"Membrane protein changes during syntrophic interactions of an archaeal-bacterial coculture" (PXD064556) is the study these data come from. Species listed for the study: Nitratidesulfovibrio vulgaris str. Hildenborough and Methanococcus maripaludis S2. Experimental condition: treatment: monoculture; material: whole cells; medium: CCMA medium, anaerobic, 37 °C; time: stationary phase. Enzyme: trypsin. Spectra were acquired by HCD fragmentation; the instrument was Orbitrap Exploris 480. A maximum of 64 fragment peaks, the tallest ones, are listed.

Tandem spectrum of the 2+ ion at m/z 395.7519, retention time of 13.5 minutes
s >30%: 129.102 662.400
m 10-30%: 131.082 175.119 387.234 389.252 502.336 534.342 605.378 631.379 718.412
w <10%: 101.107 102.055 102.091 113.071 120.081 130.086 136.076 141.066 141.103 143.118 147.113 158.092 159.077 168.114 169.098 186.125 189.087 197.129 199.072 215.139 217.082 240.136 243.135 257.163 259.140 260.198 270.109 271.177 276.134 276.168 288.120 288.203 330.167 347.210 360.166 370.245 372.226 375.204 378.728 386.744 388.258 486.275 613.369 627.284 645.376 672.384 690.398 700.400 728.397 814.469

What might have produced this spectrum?
#1 KGAFVIR 0.99

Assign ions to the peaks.
101.11 [a1+], 120.08 [F immonium], 158.09 [y1-NH3+], 168.11 [b2-H2O+], 169.10 [b2-NH3+], 175.12 [y1+], 186.13 [b2+], 240.14 [b3-NH3+], 257.16 [b3+], 271.18 [y2-NH3+], 276.13 [int GAF], 288.20 [y2+], 370.25 [y3-NH3+], 375.20 [int GAFV], 386.74 [parent-H2O++], 387.23 [parent-NH3++], 486.28 [b5-NH3+], 534.34 [y4+], 605.38 [y5+], 645.38 [y6-NH3+], 662.40 [y6+]
Probably co-isolated: ASELLTR [z=2] - 159.08 [b2+], 276.17 [y2+], 288.12 [b3+], 389.25 [y3+], 502.34 [y4+], 631.38 [y5+], 718.41 [y6+]